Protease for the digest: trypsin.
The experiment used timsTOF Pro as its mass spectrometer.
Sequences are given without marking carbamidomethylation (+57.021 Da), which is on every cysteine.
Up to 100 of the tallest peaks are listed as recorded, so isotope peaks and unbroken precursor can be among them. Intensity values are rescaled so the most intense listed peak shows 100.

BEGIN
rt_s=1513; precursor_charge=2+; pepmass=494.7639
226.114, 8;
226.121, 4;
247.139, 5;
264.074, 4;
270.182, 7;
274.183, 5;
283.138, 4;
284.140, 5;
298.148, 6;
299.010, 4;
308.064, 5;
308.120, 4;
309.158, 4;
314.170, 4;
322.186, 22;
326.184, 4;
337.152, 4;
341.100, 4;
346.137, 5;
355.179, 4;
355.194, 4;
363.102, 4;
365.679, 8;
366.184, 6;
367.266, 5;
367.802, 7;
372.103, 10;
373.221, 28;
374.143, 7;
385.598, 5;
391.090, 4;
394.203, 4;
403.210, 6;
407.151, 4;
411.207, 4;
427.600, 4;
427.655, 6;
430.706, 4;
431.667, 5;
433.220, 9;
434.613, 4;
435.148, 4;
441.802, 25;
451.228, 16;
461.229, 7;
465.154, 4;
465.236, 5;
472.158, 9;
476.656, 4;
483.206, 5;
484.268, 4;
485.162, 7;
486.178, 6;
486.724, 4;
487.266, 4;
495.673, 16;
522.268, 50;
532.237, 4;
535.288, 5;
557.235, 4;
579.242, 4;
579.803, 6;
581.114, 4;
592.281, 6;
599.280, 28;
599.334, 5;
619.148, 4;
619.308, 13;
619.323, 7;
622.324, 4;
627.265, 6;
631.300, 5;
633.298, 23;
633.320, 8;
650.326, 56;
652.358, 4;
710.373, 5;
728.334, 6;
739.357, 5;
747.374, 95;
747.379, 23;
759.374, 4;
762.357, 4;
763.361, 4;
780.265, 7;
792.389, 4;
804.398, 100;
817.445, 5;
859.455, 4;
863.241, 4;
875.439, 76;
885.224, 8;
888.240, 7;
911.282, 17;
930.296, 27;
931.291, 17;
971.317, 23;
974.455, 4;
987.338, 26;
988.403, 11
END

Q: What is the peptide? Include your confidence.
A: IAGPQAEFR
Conf.: very strong, 99%

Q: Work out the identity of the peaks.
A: int. GPQ 283.138, y2 322.186, y6-NH3²⁺ 365.679, y3-H2O 433.220, y3 451.228, y4 522.268, y5-NH3 633.298, y5 650.326, y6 747.379, y7 804.398, y8 875.439